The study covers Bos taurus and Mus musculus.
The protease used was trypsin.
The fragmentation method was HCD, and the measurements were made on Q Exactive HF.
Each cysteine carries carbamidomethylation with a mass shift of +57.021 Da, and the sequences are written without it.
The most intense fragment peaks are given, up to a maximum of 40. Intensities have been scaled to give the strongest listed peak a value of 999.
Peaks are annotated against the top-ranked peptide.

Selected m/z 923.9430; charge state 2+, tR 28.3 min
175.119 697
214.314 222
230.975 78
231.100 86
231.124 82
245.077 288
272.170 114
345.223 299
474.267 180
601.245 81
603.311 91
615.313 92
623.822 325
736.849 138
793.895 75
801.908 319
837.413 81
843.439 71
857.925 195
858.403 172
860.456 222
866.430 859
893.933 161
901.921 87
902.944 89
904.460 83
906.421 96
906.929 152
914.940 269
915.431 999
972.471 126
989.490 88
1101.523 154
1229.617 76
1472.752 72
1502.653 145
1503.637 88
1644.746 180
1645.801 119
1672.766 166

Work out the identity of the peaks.
175.119,y1 +R
345.223,y3 +AV
474.267,y4 +E
603.311,y5 +E
860.456,y7 +TR
623.822,y10^2+ +KEE
801.908,y13^2+ +LNE
866.430,y14^2+ +E
245.077,b2 +DE
601.245,b5 +LNE
1502.653,b12
1672.766,b14 +AV
843.439,y7-NH3
972.471,y8-NH3
1101.523,y9-NH3
1229.617,y10-NH3
615.313,y10-NH3^2+
736.849,y12-NH3^2+
914.940,prec-H2O^2+
915.431,prec-NH3^2+

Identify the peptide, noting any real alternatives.
DELNEKEETREEAVR [confident, 99%]

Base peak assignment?
mz=915.431; ion=prec-NH3^2+; description=the whole peptide after loss of ammonia